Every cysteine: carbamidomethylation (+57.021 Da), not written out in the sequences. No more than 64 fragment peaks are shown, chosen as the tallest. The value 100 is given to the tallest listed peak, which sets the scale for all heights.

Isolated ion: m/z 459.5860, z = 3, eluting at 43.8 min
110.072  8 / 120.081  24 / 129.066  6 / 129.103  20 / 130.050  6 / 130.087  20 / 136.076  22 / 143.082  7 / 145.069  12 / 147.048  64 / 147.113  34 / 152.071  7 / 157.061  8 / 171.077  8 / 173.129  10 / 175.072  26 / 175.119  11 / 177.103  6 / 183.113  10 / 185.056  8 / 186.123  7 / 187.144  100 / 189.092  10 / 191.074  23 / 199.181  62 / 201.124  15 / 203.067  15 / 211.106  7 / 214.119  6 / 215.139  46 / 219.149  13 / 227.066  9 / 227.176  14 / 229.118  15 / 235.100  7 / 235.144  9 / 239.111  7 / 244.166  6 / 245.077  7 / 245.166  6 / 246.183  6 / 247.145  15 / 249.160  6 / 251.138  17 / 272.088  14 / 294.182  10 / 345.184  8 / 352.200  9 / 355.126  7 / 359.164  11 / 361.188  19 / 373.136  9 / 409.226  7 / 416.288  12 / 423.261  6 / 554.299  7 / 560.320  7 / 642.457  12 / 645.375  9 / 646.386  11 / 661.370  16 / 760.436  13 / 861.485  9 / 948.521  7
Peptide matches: {"LLDSSTVTH(ox)LFK": "55%", "something else": "45%"}
Measured neutral mass: 1375.736 Da
Peak annotations: 199.181 = a2 | 147.113 = y1 | 120.081 = imm. F | 129.103 = y1-H2O | 130.087 = y1-NH3 | 661.370 = y5 | 227.176 = b2 | 760.436 = y6 | 294.182 = y2 | 861.485 = y7 | 110.072 = imm. H | 560.320 = y4 | 948.521 = y8

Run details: The sample was obtained from Homo sapiens. Sample details: strain: BT-549; material: cells; genotype: Flag-STING expression; treatment: anti-Flag immunoprecipitation. The digesting enzyme was trypsin. The instrument in this experiment was LTQ Orbitrap Elite; ions were fragmented by HCD.